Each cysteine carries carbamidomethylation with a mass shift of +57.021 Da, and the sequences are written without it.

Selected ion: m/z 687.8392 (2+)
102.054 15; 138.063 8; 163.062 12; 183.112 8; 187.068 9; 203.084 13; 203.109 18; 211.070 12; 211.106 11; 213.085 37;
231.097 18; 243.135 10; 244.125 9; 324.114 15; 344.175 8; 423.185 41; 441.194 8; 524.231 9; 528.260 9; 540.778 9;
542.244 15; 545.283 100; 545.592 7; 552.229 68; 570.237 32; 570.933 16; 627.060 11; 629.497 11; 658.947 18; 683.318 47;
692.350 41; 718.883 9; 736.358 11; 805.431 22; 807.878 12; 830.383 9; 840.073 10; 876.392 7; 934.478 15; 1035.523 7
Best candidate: [Gln->pyro-Glu]-QVETELFPCLR (near certain, 99%)
Mods: cyclisation to pyroglutamate on the N-terminus | Chemical formula: C61H95N15O19S | Monoisotopic mass: 1373.6649 Da | Precursor error: -0.8 ppm | Intensity explained: 69% | Bond coverage: 6 of 10 | Neutral mass: 1373.664 Da | Order not shown by the fragments: Q1-V2, P8-R11
Annotated peaks:
545.283,y4
692.350,y5
805.431,y6
934.478,y7
1035.523,y8
211.106,b2
441.194,b4
570.237,b5
683.318,b6
830.383,b7
528.260,y4-NH3
423.185,b4-H2O
552.229,b5-H2O
183.112,a2
542.244,a5
213.085,internal ET-H2O
231.097,internal ET
243.135,internal EL
102.054,immonium E

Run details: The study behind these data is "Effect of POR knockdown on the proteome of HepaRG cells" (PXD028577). In terms of species, the sample is from Homo sapiens. Sample details: strain: HepaRG; material: differentiated HepaRG cells. Proteins were digested with trypsin. Data acquired on 6550 iFunnel Q-TOF LC/MS.